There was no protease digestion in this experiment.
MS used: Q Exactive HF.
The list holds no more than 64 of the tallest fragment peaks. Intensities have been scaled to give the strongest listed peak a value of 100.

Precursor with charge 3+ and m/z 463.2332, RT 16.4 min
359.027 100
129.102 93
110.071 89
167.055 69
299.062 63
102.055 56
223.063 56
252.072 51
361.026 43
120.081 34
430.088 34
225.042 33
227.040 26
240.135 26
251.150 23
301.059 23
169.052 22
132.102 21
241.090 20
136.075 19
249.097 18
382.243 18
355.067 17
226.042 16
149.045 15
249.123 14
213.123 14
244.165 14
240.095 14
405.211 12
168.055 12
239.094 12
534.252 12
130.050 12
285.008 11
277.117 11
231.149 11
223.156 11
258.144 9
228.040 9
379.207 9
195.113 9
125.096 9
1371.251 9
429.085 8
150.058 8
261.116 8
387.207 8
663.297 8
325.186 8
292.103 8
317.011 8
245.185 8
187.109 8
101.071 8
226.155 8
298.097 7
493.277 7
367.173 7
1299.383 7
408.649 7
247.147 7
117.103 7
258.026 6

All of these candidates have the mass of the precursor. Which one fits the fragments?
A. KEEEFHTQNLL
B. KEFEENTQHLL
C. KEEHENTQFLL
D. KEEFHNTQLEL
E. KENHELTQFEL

Best fit: B
Totals of matched b and y ions: 4 for A, 7 for B, 3 for C, 3 for D and 2 for E.

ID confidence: 99%
Annotation: [(101.07, "immonium Q"), (102.06, "immonium E"), (110.07, "immonium H"), (120.08, "immonium F"), (132.10, "y1"), (240.14, "b2-H2O"), (245.19, "y2"), (258.14, "b2"), (382.24, "y3"), (387.21, "b3-H2O"), (405.21, "b3"), (493.28, "y4-NH3"), (534.25, "b4"), (663.30, "b5")]